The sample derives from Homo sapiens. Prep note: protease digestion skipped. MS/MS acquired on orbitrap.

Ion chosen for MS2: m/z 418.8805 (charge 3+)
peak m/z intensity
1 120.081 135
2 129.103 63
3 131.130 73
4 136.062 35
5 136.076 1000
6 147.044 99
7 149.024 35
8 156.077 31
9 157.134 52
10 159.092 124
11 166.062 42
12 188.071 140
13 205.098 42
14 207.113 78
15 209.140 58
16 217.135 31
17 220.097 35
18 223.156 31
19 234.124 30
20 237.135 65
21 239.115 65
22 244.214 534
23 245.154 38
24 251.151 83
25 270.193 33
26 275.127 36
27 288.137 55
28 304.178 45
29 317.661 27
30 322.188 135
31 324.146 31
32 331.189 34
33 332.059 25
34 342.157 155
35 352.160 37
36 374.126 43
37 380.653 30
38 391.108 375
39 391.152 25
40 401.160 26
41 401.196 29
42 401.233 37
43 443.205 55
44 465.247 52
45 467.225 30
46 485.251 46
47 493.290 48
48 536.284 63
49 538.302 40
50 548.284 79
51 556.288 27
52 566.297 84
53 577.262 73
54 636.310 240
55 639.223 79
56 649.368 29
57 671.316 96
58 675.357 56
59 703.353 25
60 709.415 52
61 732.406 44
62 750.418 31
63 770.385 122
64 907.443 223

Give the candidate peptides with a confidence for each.
1) YALHVDITHW | firm

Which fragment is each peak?
136.076 is immonium Y, 159.092 is immonium W, 205.098 is y_1, 207.113 is a_2, 234.124 is b_4-18^2, 322.188 is int(ALH), 324.146 is y_2-18, 342.157 is y_2, 352.160 is int(HVD), 443.205 is y_3, 465.247 is int(LHVD), 467.225 is int(DITH), 485.251 is b_4, 556.288 is y_4, 671.316 is y_5, 770.385 is y_6, 907.443 is y_7

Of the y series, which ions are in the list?
y1, y2, y3, y4, y5, y6 and y7.